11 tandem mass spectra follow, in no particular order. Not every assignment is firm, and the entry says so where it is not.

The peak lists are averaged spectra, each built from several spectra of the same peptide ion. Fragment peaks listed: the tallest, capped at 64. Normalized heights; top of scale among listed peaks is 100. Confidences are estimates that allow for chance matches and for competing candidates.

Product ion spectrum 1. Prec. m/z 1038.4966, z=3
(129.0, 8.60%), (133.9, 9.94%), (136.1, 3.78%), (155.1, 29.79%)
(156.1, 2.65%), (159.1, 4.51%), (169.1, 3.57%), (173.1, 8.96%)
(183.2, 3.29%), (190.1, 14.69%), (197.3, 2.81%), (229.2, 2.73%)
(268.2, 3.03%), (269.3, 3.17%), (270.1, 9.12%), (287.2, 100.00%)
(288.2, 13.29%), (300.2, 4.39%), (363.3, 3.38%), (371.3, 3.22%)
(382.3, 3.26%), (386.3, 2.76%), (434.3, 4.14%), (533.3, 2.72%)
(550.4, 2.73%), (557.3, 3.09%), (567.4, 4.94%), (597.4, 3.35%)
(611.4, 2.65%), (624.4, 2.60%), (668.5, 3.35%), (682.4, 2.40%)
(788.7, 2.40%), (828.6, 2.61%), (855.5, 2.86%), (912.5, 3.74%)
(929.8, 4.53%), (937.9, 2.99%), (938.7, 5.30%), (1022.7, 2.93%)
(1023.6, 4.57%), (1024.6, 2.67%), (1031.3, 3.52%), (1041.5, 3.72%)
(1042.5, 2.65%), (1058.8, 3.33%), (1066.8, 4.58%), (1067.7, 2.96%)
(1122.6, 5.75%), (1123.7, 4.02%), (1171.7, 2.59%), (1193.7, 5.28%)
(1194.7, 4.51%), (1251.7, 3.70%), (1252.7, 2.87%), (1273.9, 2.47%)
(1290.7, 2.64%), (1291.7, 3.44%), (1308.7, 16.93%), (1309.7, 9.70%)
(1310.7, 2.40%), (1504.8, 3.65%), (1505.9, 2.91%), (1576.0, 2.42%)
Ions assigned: 190.1 is y2; 287.2 is y3; 386.3 is y4; 533.3 is y5; 155.1 is b2; 268.2 is b3; 624.4 is b6; 1023.6 is b9; 1122.6 is b10; 1193.7 is b11; 597.4 is b11 2+; 1308.7 is b12; 1504.8 is b14; 1576.0 is b15; 937.9 is b18 2+; 1031.3 is b19 2+; 1066.8 is b20 2+; 173.1 is y2-NH3; 269.3 is y3-H2O; 270.1 is y3-NH3; 1290.7 is b12-H2O; 136.1 is imm. Y; 159.1 is imm. W; 1024.6 is b9 M+1; 1123.7 is b10 M+1; 1194.7 is b11 M+1; 1309.7 is b12 M+1; 1505.9 is b14 M+1
Sequence: GPIENLFDHVADPVANNAWAYATNFVPGN 0.99
Chemical formula: C142H201N37O43 | Intensity explained: 66%

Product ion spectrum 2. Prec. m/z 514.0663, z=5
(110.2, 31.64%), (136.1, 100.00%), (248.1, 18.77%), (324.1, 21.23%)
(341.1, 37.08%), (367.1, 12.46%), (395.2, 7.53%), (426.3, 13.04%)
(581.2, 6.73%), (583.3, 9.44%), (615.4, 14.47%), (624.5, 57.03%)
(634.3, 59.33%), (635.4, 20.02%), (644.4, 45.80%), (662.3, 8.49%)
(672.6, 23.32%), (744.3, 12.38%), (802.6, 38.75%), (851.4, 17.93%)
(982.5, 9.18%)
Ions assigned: 324.1 is y5 2+; 744.3 is y6; 802.6 is y14 2+; 672.6 is y18 3+; 624.5 is y10 2+ or b11 2+; 110.2 is imm. H; 136.1 is imm. Y
Sequence: IYQFPQDAGPMAHPIRPHSYIK 0.60

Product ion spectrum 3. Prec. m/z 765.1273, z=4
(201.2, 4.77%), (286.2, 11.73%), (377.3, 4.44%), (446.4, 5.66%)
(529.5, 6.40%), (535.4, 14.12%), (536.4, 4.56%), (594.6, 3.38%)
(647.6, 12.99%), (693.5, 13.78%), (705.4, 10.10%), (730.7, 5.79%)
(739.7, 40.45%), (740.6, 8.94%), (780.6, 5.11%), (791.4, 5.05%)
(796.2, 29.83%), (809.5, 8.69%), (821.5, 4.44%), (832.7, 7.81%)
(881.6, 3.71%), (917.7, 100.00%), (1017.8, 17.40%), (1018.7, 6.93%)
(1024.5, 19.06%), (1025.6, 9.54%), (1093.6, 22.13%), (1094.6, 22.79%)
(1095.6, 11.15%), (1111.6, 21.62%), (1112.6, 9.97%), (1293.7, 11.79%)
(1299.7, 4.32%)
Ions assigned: 535.4 is y5; 705.4 is y7; 1094.6 is y10; 1293.7 is y12; 647.6 is y12 2+; 739.7 is y14 2+; 796.2 is y15 2+; 917.7 is y18 2+; 1017.8 is y20 2+; 1024.5 is b10; 1111.6 is b11; 446.4 is b4-H2O; 1093.6 is b11-H2O; 693.5 is a7; 780.6 is a8; 881.6 is a9; 536.4 is y5 M+1; 1025.6 is b10 M+1; 1095.6 is y10 M+1; 1112.6 is b11 M+1
Sequence: GRYSSGLSTDSLGDALALAQHHDAVTGTEK 0.90
Chemical formula: C128H205N39O48 | Intensity explained: 82%

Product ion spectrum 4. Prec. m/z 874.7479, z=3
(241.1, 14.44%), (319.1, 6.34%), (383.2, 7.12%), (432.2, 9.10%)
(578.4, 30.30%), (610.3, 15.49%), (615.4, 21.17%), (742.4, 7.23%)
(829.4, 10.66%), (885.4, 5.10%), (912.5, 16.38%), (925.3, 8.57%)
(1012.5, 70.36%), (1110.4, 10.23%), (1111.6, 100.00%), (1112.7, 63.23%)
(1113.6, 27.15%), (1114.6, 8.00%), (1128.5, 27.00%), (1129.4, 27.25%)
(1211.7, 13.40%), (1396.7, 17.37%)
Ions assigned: 578.4 is y5; 1012.5 is y9; 1111.6 is y10; 742.4 is b13; 829.4 is b14; 1128.5 is b18; 383.2 is b7-NH3; 610.3 is b11-H2O; 925.3 is b16-H2O; 1110.4 is b18-H2O; 1112.7 is y10 M+1
Sequence: GGGGGGGGGGGGGSGGANVANVVTDAFFNGIK 0.60

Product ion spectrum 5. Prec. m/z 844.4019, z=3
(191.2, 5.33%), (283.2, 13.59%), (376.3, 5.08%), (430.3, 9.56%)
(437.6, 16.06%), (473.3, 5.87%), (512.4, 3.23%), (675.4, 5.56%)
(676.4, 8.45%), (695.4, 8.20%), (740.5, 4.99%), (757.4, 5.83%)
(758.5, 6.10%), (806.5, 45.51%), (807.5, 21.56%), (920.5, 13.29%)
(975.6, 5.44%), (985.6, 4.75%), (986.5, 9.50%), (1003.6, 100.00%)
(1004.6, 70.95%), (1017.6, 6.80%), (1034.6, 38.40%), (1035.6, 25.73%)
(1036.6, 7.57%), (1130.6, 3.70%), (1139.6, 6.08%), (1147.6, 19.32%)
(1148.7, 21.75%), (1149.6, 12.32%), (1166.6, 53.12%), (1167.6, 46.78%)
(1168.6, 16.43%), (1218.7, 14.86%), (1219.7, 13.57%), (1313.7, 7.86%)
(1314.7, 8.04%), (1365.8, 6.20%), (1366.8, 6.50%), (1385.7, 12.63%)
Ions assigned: 806.5 is y7; 1034.6 is y9; 1147.6 is y10; 1218.7 is y11; 1365.8 is y12; 437.6 is b7 2+; 1003.6 is b8; 1166.6 is b9; 1313.7 is b10; 430.3 is y4-NH3; 675.4 is y6-H2O; 676.4 is y6-NH3; 1130.6 is y10-NH3; 757.4 is b6-H2O; 758.5 is b6-NH3; 986.5 is b8-NH3; 1148.7 is b9-H2O; 1366.8 is b11-H2O; 740.5 is b12-H2O 2+; 975.6 is a8; 807.5 is y7 M+1; 1004.6 is b8 M+1; 1035.6 is y9 M+1; 1167.6 is b9 M+1; 1219.7 is y11 M+1; 1314.7 is b10 M+1
Sequence: HNTQFFVEYFALDLLMDNEGK 0.90
Chemical formula: C116H167N27O35S | Intensity explained: 83%

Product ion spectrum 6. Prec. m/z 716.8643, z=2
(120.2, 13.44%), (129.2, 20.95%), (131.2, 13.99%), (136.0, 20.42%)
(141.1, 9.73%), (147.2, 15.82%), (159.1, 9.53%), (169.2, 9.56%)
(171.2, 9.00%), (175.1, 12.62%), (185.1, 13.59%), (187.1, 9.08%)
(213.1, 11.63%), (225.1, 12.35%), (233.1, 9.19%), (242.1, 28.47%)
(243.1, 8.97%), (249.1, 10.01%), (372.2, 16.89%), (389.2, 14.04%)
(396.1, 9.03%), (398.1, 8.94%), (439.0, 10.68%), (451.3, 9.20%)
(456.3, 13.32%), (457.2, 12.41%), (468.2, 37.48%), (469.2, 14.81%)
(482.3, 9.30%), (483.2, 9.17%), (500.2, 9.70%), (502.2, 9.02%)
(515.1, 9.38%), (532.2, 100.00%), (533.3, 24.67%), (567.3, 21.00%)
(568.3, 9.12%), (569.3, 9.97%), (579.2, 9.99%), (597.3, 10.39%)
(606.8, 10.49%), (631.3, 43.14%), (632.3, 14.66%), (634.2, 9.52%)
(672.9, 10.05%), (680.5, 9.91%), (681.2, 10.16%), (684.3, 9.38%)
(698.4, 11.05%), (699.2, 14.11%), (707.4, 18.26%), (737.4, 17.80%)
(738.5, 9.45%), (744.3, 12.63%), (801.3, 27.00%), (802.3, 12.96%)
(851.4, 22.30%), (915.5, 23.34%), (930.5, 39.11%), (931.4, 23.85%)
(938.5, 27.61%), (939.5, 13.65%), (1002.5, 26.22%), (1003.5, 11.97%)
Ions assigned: 175.1 is y1; 532.2 is y4; 631.3 is y5; 744.3 is y6; 801.3 is y7; 915.5 is y8; 1002.5 is y9; 159.1 is b2; 500.2 is b6-H2O; 533.3 is y4 M+1; 1003.5 is y9 M+1
Sequence: GTNGTSNGIVPM[Oxidation]LR 0.99
Chemical formula: C58H101N19O21S | Intensity explained: 29%

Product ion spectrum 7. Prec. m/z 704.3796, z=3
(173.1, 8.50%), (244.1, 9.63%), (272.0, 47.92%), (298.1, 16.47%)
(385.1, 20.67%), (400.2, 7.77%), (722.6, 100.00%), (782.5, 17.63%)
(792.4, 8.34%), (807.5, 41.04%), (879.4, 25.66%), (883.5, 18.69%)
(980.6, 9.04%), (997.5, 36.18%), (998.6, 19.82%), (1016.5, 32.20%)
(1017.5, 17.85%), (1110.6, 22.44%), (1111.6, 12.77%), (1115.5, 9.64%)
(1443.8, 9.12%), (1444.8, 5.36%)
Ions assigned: 792.4 is y7; 879.4 is y8; 1016.5 is y9; 1115.5 is y10; 1443.8 is y14; 722.6 is y14 2+; 807.5 is y16 2+; 173.1 is b2; 272.0 is b3; 385.1 is b4; 244.1 is a3; 1017.5 is y9 M+1; 1444.8 is y14 M+1
Sequence: GDVLIGLPSSGVHSNGFSLVR 0.90
Chemical formula: C93H151N27O29 | Intensity explained: 68%

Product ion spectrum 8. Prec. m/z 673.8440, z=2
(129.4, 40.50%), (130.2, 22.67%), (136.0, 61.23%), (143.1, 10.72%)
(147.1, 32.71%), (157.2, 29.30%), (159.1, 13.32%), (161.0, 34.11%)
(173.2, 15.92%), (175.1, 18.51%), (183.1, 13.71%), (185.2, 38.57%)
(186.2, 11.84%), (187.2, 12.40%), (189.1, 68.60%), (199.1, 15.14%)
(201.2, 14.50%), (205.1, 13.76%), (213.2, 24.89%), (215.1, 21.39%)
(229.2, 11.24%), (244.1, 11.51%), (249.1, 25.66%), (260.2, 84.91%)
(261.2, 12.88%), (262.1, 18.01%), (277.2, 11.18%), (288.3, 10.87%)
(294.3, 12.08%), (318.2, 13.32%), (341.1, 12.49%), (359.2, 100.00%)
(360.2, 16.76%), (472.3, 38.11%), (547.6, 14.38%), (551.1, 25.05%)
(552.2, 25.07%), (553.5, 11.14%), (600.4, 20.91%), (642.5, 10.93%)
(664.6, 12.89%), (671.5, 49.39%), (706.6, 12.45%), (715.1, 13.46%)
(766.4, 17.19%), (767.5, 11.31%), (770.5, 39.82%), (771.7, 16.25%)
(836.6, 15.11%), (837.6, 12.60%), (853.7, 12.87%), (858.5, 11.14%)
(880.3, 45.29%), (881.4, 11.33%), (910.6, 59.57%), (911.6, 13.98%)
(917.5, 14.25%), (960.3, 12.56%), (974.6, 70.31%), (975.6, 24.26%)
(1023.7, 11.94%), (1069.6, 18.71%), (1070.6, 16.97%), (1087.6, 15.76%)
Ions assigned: 147.1 is y1; 262.1 is y2; 359.2 is y3; 472.3 is y4; 600.4 is y5; 671.5 is y6; 770.5 is y7; 917.5 is y8; 974.6 is y9; 1087.6 is y10; 189.1 is b2; 260.2 is b3; 244.1 is y2-H2O; 1069.6 is y10-H2O; 858.5 is b9-NH3; 161.0 is a2; 360.2 is y3 M+1; 771.7 is y7 M+1; 975.6 is y9 M+1
Sequence: GMALGM[Oxidation]VAQLPDK 0.99
Chemical formula: C57H99N15O18S2 | Intensity explained: 45%

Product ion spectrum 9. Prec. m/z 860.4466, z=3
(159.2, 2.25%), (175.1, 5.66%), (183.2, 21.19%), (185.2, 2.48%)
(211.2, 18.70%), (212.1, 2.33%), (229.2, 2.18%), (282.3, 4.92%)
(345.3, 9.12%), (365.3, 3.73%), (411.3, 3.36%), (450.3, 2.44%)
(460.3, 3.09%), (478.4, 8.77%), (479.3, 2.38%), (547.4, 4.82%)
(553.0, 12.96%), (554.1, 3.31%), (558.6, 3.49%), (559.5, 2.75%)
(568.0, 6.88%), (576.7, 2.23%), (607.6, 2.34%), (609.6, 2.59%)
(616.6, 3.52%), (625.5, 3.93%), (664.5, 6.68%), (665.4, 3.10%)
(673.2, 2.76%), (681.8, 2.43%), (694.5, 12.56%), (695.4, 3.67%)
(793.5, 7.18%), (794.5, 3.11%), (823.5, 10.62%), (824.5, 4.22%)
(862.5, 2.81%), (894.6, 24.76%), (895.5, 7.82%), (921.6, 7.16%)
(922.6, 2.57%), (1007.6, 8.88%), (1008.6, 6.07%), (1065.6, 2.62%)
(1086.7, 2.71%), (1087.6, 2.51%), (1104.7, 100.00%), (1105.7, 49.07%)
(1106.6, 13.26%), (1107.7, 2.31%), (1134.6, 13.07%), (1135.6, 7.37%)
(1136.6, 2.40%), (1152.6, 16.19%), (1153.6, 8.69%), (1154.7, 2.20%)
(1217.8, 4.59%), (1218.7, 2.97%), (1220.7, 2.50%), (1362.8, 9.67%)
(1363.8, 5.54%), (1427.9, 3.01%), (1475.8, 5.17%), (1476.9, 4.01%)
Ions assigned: 175.1 is y1; 345.3 is y3; 547.4 is y5; 694.5 is y6; 823.5 is y7; 894.6 is y8; 1007.6 is y9; 1104.7 is y10; 553.0 is y10 2+; 1217.8 is y11; 609.6 is y11 2+; 1427.9 is y13; 365.3 is b4; 183.2 is b4 2+; 478.4 is b5; 664.5 is b6; 793.5 is b7; 921.6 is b8; 1065.6 is b10; 1152.6 is b11; 625.5 is b12 2+; 1362.8 is b13; 1475.8 is b14; 229.2 is y2-NH3; 1086.7 is y10-H2O; 211.2 is b3-NH3; 1134.6 is b11-H2O; 159.2 is imm. W; 479.3 is b5 M+1; 665.4 is b6 M+1; 695.4 is y6 M+1; 794.5 is b7 M+1; 824.5 is y7 M+1; 895.5 is y8 M+1; 922.6 is b8 M+1; 1105.7 is y10 M+1; 1153.6 is b11 M+1; 1218.7 is y11 M+1; 1363.8 is b13 M+1; 1476.9 is b14 M+1
Sequence: GAVHLWEQSGSPLIPLAEFSDVAR 0.99
Chemical formula: C117H179N31O35 | Intensity explained: 83%

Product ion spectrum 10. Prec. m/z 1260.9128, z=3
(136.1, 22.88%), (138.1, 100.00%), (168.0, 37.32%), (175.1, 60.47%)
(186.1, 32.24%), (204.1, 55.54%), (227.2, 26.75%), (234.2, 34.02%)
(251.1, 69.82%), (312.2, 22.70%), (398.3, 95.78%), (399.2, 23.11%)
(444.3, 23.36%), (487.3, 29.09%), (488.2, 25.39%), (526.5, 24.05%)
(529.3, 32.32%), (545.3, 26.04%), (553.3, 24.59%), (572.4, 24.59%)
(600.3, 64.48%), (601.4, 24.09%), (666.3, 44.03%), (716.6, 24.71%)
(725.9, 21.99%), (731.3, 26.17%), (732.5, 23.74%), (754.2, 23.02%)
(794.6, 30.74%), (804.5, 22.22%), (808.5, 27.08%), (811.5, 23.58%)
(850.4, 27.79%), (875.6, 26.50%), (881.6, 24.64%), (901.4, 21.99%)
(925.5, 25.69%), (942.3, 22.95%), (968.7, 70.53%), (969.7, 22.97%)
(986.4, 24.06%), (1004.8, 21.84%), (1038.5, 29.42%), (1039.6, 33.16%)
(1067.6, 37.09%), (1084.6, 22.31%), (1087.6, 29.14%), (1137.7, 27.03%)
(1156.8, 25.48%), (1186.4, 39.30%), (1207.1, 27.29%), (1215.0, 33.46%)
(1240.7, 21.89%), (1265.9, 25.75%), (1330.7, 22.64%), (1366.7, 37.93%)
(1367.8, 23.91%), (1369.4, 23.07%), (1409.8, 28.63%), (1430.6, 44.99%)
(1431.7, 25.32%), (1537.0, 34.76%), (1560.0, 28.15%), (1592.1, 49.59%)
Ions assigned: 175.1 is y1; 312.2 is y2; 553.3 is y4; 666.3 is y5; 794.6 is y6; 881.6 is y7; 968.7 is y8; 1067.6 is y9; 1215.0 is y10; 1430.6 is y12; 251.1 is b2; 398.3 is b3; 529.3 is b4; 600.3 is b5; 811.5 is b7; 1087.6 is b9; 136.1 is imm. Y; 399.2 is b3 M+1; 601.4 is b5 M+1; 969.7 is y8 M+1; 1431.7 is y12 M+1
Sequence: IHFMAPNIYC[Carbamidomethyl]C[Carbamidomethyl]GAGTAADTEAVTDM[Oxidation]VSSQLQLHR 0.99
Chemical formula: C159H250N46O53S4 | Intensity explained: 39%

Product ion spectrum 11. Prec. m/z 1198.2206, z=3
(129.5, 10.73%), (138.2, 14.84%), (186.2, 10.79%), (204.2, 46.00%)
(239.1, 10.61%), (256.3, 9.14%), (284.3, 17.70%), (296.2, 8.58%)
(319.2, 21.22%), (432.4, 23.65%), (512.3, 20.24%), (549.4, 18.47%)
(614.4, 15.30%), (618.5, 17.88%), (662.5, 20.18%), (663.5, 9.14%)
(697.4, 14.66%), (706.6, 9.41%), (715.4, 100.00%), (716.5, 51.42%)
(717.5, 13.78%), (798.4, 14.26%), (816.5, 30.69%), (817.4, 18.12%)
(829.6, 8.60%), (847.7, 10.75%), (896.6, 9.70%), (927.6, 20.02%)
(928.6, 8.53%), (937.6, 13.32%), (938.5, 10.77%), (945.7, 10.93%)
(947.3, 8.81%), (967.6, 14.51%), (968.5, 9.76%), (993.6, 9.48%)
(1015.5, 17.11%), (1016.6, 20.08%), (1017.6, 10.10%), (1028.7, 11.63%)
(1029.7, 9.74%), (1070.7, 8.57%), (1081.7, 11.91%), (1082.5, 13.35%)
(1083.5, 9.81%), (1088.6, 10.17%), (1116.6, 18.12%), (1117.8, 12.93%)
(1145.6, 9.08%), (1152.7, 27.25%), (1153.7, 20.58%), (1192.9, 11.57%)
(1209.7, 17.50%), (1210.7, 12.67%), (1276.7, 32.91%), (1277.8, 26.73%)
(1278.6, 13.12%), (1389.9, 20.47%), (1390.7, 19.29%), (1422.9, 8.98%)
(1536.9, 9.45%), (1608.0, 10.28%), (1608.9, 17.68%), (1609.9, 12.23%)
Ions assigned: 204.2 is y2; 319.2 is y3; 432.4 is y4; 618.5 is y5; 715.4 is y6; 816.5 is y7; 1015.5 is y9; 1116.6 is y10; 1276.7 is y11; 1389.9 is y12; 1536.9 is y13; 1192.9 is y21 2+; 1422.9 is y26 2+; 239.1 is b2; 296.2 is b3; 549.4 is b6; 662.5 is b7; 896.6 is b9; 967.6 is b10; 1081.7 is b11; 1152.7 is b12; 1209.7 is b13; 186.2 is y2-H2O; 697.4 is y6-H2O; 927.6 is y8-NH3; 663.5 is b7 M+1; 716.5 is y6 M+1; 817.4 is y7 M+1; 928.6 is y8-NH3 M+1; 968.5 is b10 M+1; 1117.8 is y10 M+1; 1153.7 is b12 M+1; 1210.7 is b13 M+1; 1277.8 is y11 M+1; 1390.7 is y12 M+1
Sequence: HTGPGVLSM[Oxidation]ANAGPDTN[Deamidated]GSQFFIC[Carbamidomethyl]TAQTPWLDGK 0.50; alternatively HTGPGVLSM[Oxidation]AN[Deamidated]AGPDTNGSQFFIC[Carbamidomethyl]TAQTPWLDGK 0.45

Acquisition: Sample source (organism): Zea mays. Fragmentation by HCD. Low-resolution MS/MS; allow 0.5 m/z on fragment masses.